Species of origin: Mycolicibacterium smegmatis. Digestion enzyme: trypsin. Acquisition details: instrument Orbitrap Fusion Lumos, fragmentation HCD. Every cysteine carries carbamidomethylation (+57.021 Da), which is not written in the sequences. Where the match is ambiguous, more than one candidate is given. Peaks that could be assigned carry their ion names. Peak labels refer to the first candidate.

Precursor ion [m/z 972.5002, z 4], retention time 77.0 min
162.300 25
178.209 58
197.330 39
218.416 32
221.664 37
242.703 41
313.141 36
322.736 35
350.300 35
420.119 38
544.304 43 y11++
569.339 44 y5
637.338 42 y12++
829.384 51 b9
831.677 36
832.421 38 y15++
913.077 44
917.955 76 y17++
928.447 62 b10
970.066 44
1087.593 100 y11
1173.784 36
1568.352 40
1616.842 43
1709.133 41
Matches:
#1 AIACGADAVVLGTPLATSAEALGNGWFWPAAAAHPSLPR (60%)
#2 anything else (40%)